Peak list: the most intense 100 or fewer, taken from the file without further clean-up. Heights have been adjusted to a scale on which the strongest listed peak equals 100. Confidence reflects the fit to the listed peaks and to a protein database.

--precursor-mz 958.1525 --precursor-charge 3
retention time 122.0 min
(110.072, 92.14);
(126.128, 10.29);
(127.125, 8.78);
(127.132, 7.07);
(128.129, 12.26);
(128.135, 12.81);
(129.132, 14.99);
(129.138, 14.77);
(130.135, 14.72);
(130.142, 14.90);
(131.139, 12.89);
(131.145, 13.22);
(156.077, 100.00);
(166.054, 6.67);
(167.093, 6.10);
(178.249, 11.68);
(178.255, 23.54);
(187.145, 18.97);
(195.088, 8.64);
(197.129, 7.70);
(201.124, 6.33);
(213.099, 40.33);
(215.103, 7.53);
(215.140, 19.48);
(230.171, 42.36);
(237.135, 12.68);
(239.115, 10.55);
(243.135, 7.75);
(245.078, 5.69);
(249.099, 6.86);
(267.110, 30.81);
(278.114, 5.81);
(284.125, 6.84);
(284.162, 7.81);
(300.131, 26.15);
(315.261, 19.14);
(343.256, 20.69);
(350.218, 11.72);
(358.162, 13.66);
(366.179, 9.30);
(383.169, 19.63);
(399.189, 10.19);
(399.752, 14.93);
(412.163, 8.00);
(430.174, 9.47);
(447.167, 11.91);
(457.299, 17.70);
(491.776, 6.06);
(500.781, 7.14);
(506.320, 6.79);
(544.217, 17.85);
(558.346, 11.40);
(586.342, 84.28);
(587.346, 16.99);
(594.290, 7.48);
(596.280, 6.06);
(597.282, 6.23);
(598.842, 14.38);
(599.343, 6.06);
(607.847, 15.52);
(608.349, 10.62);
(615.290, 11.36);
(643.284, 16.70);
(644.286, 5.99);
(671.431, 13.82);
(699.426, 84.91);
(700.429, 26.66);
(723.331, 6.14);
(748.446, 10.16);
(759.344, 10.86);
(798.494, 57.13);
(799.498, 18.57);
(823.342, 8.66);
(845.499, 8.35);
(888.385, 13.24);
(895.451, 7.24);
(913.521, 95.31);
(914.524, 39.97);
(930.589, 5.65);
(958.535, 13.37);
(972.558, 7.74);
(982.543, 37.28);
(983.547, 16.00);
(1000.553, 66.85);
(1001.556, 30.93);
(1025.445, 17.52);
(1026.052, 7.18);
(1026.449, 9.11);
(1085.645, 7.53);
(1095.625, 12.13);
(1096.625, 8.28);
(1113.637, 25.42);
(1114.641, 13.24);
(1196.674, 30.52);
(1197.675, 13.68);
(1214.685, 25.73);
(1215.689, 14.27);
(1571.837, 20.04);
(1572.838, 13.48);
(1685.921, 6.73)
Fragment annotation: 110.072 [imm H], 126.128 [reporter], 127.125 [reporter], 127.132 [reporter], 128.129 [reporter], 128.135 [reporter], 129.132 [reporter], 129.138 [reporter], 130.135 [reporter], 130.142 [reporter], 131.139 [reporter], 131.145 [reporter], 156.077 [y1], 187.145 [int LT-CO], 195.088 [y2-H2O], 197.129 [int LT-H2O], 201.124 [int SL], 213.099 [y2], 215.103 [int VD], 215.140 [int LT], 230.171 [intact tag], 237.135 [int VH], 239.115 [int HE-CO], 243.135 [int EL], 245.078 [int ED], 249.099 [int HE-H2O], 267.110 [int HE], 278.114 [int YN], 300.131 [y3], 315.261 [a1], 343.256 [b1], 350.218 [int LVH], 358.162 [int LED], 366.179 [int VHE], 383.169 [y4-CH4SO], 412.163 [int HEY-H2O], 430.174 [int HEY], 447.167 [y4], 457.299 [b2], 544.217 [int HEYN], 558.346 [a3], 586.342 [b3], 587.346 [b3 M+1], 596.280 [y6-CH4SO], 671.431 [a4], 699.426 [b4], 700.429 [b4 M+1], 759.344 [y7-CH4SO], 798.494 [b5], 799.498 [b5 M+1], 823.342 [y7], 888.385 [y8-CH4SO], 913.521 [b6], 914.524 [b6 M+1], 972.558 [a7], 982.543 [b7-H2O], 983.547 [b7-H2O M+1], 1000.553 [b7], 1001.556 [b7 M+1], 1025.445 [y9-CH4SO], 1026.449 [y9-CH4SO M+1], 1085.645 [a8], 1095.625 [b8-H2O], 1096.625 [b8-H2O M+1], 1113.637 [b8], 1114.641 [b8 M+1], 1196.674 [b9-H2O], 1197.675 [b9-H2O M+1], 1214.685 [b9], 1215.689 [b9 M+1], 1571.837 [b12], 1572.838 [b12 M+1]
Proposed sequence: [+229.1629]-INELVDSLTLEDLVHEYNVM[+15.9949]SGH, 99%
Modified residues: a TMT 6/10/11-plex tag on the N-terminus and oxidation on M20
Elemental formula: C122[13C]4H199N30[15N]O43S
Theoretical neutral mass: 2871.4163 Da
Matched intensity: 86%
Protein match: Transcriptional regulator, BadM/Rrf2 family (Dhaf_1145, B8G0Y9)
Protein positions: 118-140
Taxon: Desulfitobacterium hafniense
Measured neutral mass: 2871.436 Da

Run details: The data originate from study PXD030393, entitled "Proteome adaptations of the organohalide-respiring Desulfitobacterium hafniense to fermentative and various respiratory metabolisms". The sample material stems from Desulfitobacterium hafniense DCB-2. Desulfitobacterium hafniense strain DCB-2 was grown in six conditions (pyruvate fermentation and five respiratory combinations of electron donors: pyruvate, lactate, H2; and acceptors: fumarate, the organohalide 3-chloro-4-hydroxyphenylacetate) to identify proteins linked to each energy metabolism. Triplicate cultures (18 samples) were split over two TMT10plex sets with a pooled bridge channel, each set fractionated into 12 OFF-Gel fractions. Sample conditions: strain: DCB-2; material: cells; extract: OFF-Gel peptide fraction; fraction: 01. Enzymatic digestion was performed using trypsin. Tandem mass spectra were obtained on Orbitrap Fusion Lumos by means of HCD fragmentation.